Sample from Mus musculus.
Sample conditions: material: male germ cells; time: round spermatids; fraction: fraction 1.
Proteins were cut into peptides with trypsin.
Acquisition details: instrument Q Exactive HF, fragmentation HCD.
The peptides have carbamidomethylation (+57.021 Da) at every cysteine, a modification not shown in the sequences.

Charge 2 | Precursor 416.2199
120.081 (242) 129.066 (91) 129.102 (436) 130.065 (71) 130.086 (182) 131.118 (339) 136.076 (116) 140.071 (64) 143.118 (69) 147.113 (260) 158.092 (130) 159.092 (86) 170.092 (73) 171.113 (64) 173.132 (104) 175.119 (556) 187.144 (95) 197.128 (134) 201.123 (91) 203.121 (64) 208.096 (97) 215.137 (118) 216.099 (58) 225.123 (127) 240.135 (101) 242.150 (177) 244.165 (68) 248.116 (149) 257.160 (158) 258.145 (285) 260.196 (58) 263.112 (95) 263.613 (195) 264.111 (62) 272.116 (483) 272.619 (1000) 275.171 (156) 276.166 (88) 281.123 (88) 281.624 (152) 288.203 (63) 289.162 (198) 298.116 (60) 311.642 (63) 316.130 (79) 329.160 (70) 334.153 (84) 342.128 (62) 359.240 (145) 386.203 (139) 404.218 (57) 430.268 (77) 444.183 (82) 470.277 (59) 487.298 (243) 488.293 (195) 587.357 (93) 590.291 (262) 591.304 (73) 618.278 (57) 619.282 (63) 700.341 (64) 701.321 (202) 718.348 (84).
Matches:
1. LQAWADK (prob. 90%)
Share of listed intensity explained: 20%
Cleavages seen: 3 of 6
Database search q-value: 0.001
Source protein: Family with sequence similarity 186, member B (Fam186b, D3Z420)
Position in protein: 746-752
Protein's organism: Mus musculus
Order not shown by the fragments: A3-D6
Annotated peaks:
129.10: y1-H2O
130.09: y1-NH3
147.11: y1
159.09: imm. W
225.12: b2-NH3
242.15: b2
590.29: y5
700.34: y6-H2O
701.32: y6-NH3
718.35: y6